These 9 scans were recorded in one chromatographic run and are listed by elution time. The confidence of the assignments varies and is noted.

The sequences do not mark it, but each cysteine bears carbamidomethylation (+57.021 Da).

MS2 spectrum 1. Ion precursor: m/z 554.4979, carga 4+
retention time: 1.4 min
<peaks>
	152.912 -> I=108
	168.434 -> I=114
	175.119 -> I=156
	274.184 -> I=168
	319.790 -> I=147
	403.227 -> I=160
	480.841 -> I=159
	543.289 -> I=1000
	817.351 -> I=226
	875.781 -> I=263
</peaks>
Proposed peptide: IRSGEPHDDKGDM[Oxidation]NDEEVR - 60%; else another sequence or form - 40%
Labelled peaks: 543.289 (b5) | 274.184 (y2) | 403.227 (y3) | 175.119 (y1)

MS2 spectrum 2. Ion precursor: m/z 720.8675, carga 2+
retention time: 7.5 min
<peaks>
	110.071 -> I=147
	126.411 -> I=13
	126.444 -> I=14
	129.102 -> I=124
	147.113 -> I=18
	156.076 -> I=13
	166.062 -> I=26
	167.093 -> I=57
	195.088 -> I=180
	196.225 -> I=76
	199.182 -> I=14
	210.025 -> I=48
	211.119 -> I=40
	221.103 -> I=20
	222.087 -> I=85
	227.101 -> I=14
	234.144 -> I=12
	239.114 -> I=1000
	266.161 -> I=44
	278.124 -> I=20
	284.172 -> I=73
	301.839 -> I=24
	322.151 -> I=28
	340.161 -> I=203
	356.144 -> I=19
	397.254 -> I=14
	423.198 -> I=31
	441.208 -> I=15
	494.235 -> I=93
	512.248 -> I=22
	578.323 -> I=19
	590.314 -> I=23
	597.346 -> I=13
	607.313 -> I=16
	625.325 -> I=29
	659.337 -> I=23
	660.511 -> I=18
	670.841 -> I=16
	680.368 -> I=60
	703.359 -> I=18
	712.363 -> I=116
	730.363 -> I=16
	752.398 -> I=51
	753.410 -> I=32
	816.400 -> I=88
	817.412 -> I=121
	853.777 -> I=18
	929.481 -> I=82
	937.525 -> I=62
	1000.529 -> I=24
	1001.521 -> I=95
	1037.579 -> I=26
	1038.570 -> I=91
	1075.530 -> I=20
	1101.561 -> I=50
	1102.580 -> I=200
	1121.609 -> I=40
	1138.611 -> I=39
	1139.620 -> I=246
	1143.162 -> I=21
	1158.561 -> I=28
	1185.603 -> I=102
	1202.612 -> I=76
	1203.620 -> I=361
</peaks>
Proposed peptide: THTTAISANM[Oxidation]LHK - 99%
Chemical formula: C60H101N19O20S | Calculated monoisotopic mass: 1439.7191 Da | Cleavages seen: 9 of 12
Labelled peaks: 239.114 (b2) | 340.161 (b3) | 110.071 (imm(H)) | 129.102 (y1-H2O) | 712.363 (b7) | 1185.603 (y11-NH3) | 494.235 (b5-H2O) | 816.400 (y7) | 929.481 (y8) | 1202.612 (y11) | 284.172 (y2) | 1101.561 (y10) | 266.161 (y2-H2O) | 211.119 (a2) | 423.198 (b4-H2O) | 625.325 (b6) | 322.151 (b3-H2O) | 1000.529 (y9) | 512.248 (b5) | 221.103 (b2-H2O) | 147.113 (y1) | 607.313 (b6-H2O) | 441.208 (b4) | 397.254 (y3)

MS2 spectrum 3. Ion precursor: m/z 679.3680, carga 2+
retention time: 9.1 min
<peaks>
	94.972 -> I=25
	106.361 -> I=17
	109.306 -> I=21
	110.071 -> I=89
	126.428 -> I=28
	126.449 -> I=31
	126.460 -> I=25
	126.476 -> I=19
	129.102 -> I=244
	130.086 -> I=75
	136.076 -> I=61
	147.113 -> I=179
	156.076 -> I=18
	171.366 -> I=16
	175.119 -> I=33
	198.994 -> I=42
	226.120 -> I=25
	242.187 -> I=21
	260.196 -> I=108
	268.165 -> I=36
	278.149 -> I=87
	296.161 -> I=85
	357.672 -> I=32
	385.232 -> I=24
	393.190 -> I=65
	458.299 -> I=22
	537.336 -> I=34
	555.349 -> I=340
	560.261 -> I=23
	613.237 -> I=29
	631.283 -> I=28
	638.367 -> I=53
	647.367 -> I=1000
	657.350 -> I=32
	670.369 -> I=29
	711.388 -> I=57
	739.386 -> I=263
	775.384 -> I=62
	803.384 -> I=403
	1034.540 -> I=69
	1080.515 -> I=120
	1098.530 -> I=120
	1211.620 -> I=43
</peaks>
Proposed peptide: RQQM[Oxidation]ATAPPTIK - 90%
Chemical formula: C57H100N18O18S | Calculated monoisotopic mass: 1356.7184 Da | Cleavages seen: 5 of 11
Labelled peaks: 647.367 (precursor-CH4SO++) | 803.384 (b7) | 555.349 (y5) | 739.386 (b7-CH4SO) | 129.102 (y1-H2O) | 147.113 (y1) | 1080.515 (b10-H2O) | 1098.530 (b10) | 260.196 (y2) | 278.149 (PPT-H2O internal) | 296.161 (PPT internal) | 130.086 (y1-NH3) | 1034.540 (b10-CH4SO) | 393.190 (b7-H2O++) | 775.384 (a7) | 1211.620 (b11) | 537.336 (y5-H2O) | 357.672 (b6-H2O++) | 670.369 (precursor-H2O++) | 385.232 (a3) | 560.261 (b4) | 458.299 (y4) | 242.187 (y2-H2O)

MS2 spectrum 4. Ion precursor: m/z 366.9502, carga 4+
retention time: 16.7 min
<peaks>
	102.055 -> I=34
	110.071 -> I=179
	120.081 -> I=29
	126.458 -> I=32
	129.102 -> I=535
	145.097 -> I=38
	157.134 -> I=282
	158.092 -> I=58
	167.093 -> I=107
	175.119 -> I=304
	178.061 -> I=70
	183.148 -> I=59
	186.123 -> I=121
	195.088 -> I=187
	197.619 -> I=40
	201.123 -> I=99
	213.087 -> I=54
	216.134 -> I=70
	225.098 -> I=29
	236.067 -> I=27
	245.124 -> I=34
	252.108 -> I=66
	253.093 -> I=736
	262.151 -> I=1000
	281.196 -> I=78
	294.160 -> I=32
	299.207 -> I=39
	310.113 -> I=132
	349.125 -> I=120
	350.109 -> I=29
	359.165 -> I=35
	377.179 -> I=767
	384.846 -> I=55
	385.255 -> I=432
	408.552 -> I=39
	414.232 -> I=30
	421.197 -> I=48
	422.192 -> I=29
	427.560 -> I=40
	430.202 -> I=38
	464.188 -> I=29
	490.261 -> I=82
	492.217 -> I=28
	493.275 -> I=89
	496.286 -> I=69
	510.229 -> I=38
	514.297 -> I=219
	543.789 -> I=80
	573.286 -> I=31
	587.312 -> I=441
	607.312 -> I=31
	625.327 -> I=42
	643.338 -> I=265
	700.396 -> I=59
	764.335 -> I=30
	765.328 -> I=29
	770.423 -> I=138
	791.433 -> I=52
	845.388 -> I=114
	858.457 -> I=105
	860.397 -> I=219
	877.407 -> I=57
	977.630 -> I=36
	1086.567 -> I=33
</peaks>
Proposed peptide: ALGHDISKEEPIR - 99%
Chemical formula: C63H105N19O21 | Calculated monoisotopic mass: 1463.7732 Da | Cleavages seen: 8 of 12
Labelled peaks: 385.255 (y3) | 175.119 (y1) | 157.134 (a2) | 643.338 (y5) | 514.297 (y4) | 110.071 (imm(H)) | 310.113 (GHD internal) | 858.457 (y7) | 543.789 (y9++) | 496.286 (y4-H2O) | 158.092 (y1-NH3) | 625.327 (y5-H2O) | 427.560 (y11+++) | 408.552 (y10+++) | 102.055 (imm(E)) | 1086.567 (y9) | 607.312 (b6)

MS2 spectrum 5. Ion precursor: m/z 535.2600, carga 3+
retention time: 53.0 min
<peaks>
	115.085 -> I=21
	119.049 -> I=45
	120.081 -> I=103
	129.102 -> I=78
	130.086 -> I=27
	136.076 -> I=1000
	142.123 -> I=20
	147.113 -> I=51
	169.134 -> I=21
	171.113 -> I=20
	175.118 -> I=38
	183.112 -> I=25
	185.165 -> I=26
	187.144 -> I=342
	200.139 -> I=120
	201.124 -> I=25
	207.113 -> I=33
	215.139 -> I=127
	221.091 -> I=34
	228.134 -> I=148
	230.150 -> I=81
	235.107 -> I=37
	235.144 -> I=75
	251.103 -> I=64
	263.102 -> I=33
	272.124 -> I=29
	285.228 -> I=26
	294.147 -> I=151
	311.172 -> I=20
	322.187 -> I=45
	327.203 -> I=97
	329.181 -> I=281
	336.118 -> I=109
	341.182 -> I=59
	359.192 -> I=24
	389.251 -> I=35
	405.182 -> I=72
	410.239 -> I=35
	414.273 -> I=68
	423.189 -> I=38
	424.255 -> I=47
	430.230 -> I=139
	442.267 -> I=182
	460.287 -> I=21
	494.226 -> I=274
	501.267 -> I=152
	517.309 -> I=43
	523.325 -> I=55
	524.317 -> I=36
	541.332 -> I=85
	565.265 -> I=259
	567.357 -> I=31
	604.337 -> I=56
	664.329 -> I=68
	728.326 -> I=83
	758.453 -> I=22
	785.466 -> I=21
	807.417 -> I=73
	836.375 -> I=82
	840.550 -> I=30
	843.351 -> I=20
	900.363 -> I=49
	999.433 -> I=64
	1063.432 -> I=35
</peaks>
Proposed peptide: TINLVYGDYAAEM[Oxidation]K - 99%
Chemical formula: C71H110N16O24S | Calculated monoisotopic mass: 1602.7600 Da | Cleavages seen: 11 of 13
Labelled peaks: 136.076 (imm(Y)) | 187.144 (a2) | 329.181 (b3) | 494.226 (y4) | 565.265 (y5) | 442.267 (b4) | 501.267 (y5-CH4SO) | 294.147 (y2) | 228.134 (IN internal) | 430.230 (y4-CH4SO) | 215.139 (b2) | 200.139 (IN-CO internal) | 336.118 (YGD internal) | 327.203 (NLV internal) | 541.332 (b5) | 728.326 (y6) | 836.375 (y8-CH4SO) | 230.150 (y2-CH4SO) | 129.102 (y1-H2O) | 405.182 (y3-H2O) | 664.329 (y6-CH4SO) | 999.433 (y9-CH4SO) | 523.325 (b5-H2O) | 147.113 (y1) | 424.255 (b4-H2O) | 423.189 (y3) | 235.107 (YA internal) | 1063.432 (y9) | 221.091 (YG internal) | 207.113 (YA-CO internal) | 272.124 (AAE internal) | 130.086 (y1-NH3) | 359.192 (y3-CH4SO) | 311.172 (b3-H2O) | 843.351 (y7)

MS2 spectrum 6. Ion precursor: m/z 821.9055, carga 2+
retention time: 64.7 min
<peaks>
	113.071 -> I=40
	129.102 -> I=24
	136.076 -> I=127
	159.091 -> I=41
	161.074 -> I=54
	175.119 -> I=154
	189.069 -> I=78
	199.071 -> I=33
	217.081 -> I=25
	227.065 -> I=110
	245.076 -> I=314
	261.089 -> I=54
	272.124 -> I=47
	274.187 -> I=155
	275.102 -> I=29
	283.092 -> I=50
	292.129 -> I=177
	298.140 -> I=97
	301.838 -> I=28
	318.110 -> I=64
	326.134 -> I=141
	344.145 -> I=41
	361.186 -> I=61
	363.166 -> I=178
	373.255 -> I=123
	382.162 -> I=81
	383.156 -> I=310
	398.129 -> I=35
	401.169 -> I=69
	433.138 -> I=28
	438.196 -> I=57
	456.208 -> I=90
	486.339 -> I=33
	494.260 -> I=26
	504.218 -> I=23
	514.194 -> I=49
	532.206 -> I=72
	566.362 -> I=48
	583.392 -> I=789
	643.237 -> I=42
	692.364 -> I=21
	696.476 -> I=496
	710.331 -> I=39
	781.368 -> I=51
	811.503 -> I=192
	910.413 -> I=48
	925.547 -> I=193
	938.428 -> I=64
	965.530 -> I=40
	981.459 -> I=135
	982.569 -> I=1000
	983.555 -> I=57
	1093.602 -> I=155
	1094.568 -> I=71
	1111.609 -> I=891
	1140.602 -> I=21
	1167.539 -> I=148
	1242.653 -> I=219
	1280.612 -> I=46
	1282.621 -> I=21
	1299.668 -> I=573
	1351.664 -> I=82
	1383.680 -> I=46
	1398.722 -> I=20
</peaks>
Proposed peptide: EDVGMEGNDLPIVVR - 99%
Chemical formula: C69H115N19O25S | Calculated monoisotopic mass: 1641.8032 Da | Cleavages seen: 13 of 14
Labelled peaks: 982.569 (y9) | 1111.609 (y10) | 583.392 (y5) | 1299.668 (y12) | 696.476 (y6) | 245.076 (b2) | 383.156 (b4-H2O) | 1242.653 (y11) | 925.547 (y8) | 811.503 (y7) | 274.187 (y2) | 1093.602 (y10-H2O) | 175.119 (y1) | 326.134 (b3-H2O) | 373.255 (y3) | 227.065 (b2-H2O) | 189.069 (GM internal) | 532.206 (b5) | 401.169 (b4) | 318.110 (GME internal) | 161.074 (GM-CO internal) | 261.089 (ME internal) | 514.194 (b5-H2O) | 566.362 (y5-NH3) | 272.124 (DVG internal) | 643.237 (b6-H2O) | 344.145 (b3) | 965.530 (y9-NH3) | 486.339 (y4) | 217.081 (a2)
Apparently also in the isolation window: YQALWAQASEFEAK (2+, m/z 821.40): 292.129 (b2) | 363.166 (b3) | 494.260 (y4) | 710.331 (y6) | 781.368 (y7)

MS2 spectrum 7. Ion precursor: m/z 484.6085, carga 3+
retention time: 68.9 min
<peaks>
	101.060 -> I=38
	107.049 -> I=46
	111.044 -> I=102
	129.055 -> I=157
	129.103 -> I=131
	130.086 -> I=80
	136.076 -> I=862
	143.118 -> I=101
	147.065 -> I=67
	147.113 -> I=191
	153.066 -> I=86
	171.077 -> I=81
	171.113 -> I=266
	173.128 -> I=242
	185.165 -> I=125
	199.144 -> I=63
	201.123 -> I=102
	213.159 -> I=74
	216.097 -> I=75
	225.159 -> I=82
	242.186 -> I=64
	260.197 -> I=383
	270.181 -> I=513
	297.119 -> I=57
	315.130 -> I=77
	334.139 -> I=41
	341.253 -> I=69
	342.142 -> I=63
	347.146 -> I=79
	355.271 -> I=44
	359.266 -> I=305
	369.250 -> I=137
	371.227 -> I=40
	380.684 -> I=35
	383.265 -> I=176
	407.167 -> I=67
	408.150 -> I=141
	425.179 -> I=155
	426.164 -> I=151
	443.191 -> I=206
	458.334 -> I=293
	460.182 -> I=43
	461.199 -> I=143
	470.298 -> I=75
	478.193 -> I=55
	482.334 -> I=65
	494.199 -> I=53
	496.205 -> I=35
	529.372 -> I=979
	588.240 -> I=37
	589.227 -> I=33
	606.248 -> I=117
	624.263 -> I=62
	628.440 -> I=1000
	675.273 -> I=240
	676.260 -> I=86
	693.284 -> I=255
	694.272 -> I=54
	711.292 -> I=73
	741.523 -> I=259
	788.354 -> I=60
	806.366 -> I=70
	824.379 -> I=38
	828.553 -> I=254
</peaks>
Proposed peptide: QSGSTYSLVAVVLK - 99%
Chemical formula: C65H110N16O21 | Calculated monoisotopic mass: 1450.8031 Da | Cleavages seen: 10 of 13
Labelled peaks: 628.440 (y6) | 529.372 (y5) | 136.076 (imm(Y)) | 270.181 (VAV internal) | 260.197 (y2) | 359.266 (y3) | 458.334 (y4) | 171.113 (VA internal) | 741.523 (y7) | 693.284 (b7-H2O) | 828.553 (y8) | 173.128 (SL-CO internal) | 443.191 (b5-H2O) | 147.113 (y1) | 383.265 (LVAV internal) | 461.199 (b5) | 369.250 (VAVV internal) | 129.103 (y1-H2O) | 185.165 (LV-CO internal) | 606.248 (b6-H2O) | 201.123 (SL internal) | 143.118 (VA-CO internal) | 130.086 (y1-NH3) | 216.097 (b2) | 213.159 (LV internal) | 711.292 (b7) | 806.366 (b8-H2O) | 341.253 (y3-H2O) | 242.186 (y2-H2O) | 199.144 (VV internal) | 342.142 (b4-H2O) | 624.263 (b6) | 694.272 (b7-NH3) | 371.227 (SLVA internal) | 824.379 (b8)

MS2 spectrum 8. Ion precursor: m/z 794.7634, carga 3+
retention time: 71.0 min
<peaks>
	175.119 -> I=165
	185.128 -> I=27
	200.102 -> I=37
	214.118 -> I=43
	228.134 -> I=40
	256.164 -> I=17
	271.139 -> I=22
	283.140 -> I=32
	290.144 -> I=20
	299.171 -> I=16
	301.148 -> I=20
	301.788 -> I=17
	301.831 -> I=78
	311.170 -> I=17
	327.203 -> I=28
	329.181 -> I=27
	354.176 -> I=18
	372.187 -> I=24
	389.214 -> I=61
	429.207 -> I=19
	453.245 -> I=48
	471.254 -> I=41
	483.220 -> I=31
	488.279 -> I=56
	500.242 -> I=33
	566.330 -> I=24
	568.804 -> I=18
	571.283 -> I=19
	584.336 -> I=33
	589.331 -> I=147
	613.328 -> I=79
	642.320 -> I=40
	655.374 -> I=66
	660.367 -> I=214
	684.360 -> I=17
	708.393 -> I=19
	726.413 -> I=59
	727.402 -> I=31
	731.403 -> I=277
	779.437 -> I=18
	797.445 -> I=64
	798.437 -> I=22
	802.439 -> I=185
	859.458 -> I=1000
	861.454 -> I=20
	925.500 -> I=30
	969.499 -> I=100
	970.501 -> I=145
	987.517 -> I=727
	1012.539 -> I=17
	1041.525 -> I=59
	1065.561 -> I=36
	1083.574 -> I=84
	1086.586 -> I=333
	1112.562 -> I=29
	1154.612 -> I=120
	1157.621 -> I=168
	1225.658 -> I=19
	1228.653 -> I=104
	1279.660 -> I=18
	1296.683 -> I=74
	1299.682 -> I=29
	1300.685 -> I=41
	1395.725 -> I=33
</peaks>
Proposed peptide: EKAAALAAAQSAAAAVQGAAATVVDR - 99%
Chemical formula: C100H172N32O35 | Calculated monoisotopic mass: 2381.2663 Da | Cleavages seen: 22 of 25
Labelled peaks: 859.458 (y9) | 987.517 (y10) | 1086.586 (y11) | 731.403 (y7) | 660.367 (y6) | 802.439 (y8) | 1157.621 (y12) | 175.119 (y1) | 589.331 (y5) | 970.501 (y10-NH3) | 1154.612 (b13) | 1228.653 (y13) | 969.499 (y10-H2O) | 1083.574 (b12) | 613.328 (b14++) | 1296.683 (b15) | 655.374 (b7) | 797.445 (b9) | 389.214 (y3) | 726.413 (b8) | 488.279 (y4) | 453.245 (b5-H2O) | 214.118 (AAA internal) | 471.254 (b5) | 1300.685 (y14 13C) | 228.134 (VQ internal) | 200.102 (AQ internal) | 1065.561 (b12-H2O) | 584.336 (b6) | 925.500 (b10) | 1299.682 (y14) | 327.203 (AAAL internal) | 185.128 (AL internal) | 329.181 (b3) | 566.330 (b6-H2O) | 372.187 (y3-NH3) | 271.139 (AAQ internal) | 301.148 (SAAA internal) | 290.144 (y2) | 708.393 (b8-H2O) | 1225.658 (b14) | 1279.660 (b15-NH3) | 568.804 (b13-H2O++) | 779.437 (b9-H2O) | 311.170 (b3-H2O) | 256.164 (AAL internal) | 1012.539 (b11) | 299.171 (AVQ internal)

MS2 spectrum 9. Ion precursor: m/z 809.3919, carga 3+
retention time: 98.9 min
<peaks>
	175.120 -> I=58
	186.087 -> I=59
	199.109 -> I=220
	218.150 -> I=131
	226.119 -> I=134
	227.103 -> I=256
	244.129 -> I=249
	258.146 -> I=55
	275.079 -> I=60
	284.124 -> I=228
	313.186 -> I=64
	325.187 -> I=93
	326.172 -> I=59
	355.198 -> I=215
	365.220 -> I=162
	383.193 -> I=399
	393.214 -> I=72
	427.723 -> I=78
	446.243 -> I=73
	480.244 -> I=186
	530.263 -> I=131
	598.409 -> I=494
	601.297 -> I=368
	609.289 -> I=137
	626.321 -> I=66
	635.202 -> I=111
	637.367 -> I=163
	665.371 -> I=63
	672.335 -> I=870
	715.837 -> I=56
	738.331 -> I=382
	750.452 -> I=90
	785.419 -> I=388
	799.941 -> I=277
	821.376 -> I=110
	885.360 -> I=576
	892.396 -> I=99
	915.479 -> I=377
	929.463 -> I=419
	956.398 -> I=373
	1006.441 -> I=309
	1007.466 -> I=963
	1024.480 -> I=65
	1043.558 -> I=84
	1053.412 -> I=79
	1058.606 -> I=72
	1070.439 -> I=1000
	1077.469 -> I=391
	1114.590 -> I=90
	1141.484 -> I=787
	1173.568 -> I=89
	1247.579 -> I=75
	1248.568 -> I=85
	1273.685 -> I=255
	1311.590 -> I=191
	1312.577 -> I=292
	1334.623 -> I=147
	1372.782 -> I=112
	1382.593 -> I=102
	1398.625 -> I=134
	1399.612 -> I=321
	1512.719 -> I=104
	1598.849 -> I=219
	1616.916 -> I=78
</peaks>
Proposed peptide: SGVPEGVFAAISGLANAM[Oxidation]EEDFAK - 99%
Chemical formula: C106H164N26O37S | Calculated monoisotopic mass: 2425.1471 Da | Cleavages seen: 13 of 23
Labelled peaks: 1070.439 (y9) | 1141.484 (y10) | 885.360 (y7) | 383.193 (GVPE internal) | 738.331 (y6) | 956.398 (y8) | 601.297 (PEGVFA internal) | 244.129 (b3) | 284.124 (PEG internal) | 1311.590 (y12) | 480.244 (y4) | 365.220 (y3) | 1334.623 (y13-CH4SO) | 609.289 (y5) | 226.119 (b3-H2O) | 1398.625 (y13) | 530.263 (PEGVF internal) | 218.150 (y2) | 1053.412 (y9-NH3) | 626.321 (b7) | 326.172 (VPE internal) | 258.146 (ISG internal)

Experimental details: Origin (species): Sordaria macrospora. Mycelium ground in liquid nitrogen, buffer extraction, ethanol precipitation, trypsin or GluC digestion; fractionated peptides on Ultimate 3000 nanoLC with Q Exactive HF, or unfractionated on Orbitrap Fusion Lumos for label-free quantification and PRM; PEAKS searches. Sample conditions: strain: R19027 (wild type); genotype: wild type; genome: PRJNA391581; material: mycelium; time: 7 days; medium: BMM liquid medium; method: trypsin digestion, pH 8. Digestion enzyme: trypsin.